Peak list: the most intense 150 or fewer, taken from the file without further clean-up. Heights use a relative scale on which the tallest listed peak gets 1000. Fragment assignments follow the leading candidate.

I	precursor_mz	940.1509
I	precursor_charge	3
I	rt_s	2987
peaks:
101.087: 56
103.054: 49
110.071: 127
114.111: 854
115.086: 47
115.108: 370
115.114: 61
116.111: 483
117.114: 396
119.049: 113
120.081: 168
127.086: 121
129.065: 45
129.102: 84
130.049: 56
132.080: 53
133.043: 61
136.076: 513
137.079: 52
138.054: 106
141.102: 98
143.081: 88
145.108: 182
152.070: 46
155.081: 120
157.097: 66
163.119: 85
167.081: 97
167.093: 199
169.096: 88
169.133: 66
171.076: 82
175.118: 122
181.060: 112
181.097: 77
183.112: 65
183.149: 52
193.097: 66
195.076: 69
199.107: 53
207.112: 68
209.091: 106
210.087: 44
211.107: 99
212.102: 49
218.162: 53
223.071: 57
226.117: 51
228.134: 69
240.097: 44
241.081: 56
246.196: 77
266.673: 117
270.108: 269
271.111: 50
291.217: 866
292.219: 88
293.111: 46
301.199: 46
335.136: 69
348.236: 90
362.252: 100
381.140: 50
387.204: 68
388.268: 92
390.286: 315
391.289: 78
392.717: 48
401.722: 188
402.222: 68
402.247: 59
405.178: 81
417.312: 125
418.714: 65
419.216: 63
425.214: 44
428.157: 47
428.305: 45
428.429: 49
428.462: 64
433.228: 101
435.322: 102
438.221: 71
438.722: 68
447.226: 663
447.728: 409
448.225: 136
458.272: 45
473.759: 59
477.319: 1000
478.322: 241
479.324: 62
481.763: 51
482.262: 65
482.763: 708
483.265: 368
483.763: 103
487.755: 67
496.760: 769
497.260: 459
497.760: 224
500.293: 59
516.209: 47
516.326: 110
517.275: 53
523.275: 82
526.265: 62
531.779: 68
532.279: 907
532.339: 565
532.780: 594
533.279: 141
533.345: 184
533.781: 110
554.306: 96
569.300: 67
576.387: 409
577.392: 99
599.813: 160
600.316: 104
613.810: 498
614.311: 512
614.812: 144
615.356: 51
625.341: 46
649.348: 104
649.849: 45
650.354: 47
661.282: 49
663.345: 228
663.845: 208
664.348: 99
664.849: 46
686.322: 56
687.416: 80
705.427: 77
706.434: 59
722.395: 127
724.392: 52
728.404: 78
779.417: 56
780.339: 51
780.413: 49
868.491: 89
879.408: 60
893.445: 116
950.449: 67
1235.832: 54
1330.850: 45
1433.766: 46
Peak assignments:
ion	m/z
y1	291.217
y2	390.286
y3	477.319
y4	576.387
y5	705.427
y6	868.491
y9^2	569.300
b1	417.312
b2	532.339
b2^2	266.673
b5^2	418.714
b6	893.445
b6^2	447.226
b7^2	496.760
b8^2	532.279
b9^2	613.810
b10^2	663.345
y5-H2O	687.416
b6-H2O^2	438.221
b7-H2O^2	487.755
b8-H2O^2	523.275
internal PG-CO	127.086
internal GV-CO	129.102
internal PG	155.081
internal GV	157.097
internal VQ	228.134
internal PGD	270.108
imm C(cam)	133.043
imm Y	136.076
tag reporter	114.111
tag reporter	115.108
tag reporter	115.114
tag reporter	116.111
tag reporter	117.114
imm Y isotope	137.079
internal PGD isotope	271.111
y1 isotope	292.219
y2 isotope	391.289
b5^2 isotope	419.216
b6-H2O^2 isotope	438.722
b6^2 isotope	447.728
b6^2 2nd isotope	448.225
y3 isotope	478.322
y3 2nd isotope	479.324
b7^2 isotope	497.260
b7^2 2nd isotope	497.760
b8^2 isotope	532.780
b8^2 2nd isotope	533.279
b2 isotope	533.345
b8^2 3rd isotope	533.781
y4 isotope	577.392
b9^2 isotope	614.311
b9^2 2nd isotope	614.812
b10^2 isotope	663.845
b10^2 2nd isotope	664.348
b10^2 3rd isotope	664.849
y5 isotope	706.434
Putative peptide: (itraq4)-K(itraq4)DGSC(cam)GVAYVVQEPGDYEVSVK(itraq4) (99%)
Modifications: an iTRAQ 4-plex tag on the N-terminus, an iTRAQ 4-plex tag on K1, carbamidomethylation on C5 and an iTRAQ 4-plex tag on K22
Elemental formula: C115[13C]9H196N29[15N]3O40S
Bond coverage: 15 of 21
Source protein: Filamin-A (FLNA, P21333)
Protein's organism: Homo sapiens
Observed mass: 2817.431 Da
Residues the ladder does not order: G3-C5, V11-E13, P14-D16

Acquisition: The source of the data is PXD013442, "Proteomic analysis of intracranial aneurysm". The origin of the sample is Homo sapiens. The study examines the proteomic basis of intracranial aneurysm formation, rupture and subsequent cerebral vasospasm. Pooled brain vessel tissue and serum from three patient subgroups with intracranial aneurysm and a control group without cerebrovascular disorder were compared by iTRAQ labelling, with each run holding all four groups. Recorded for this sample: material: brain vessel tissue; groups in itraq mix: control and three intracranial aneurysm subgroups (pooled). Protease for the digest: trypsin. Spectra were acquired by HCD fragmentation; the instrument was LTQ Orbitrap.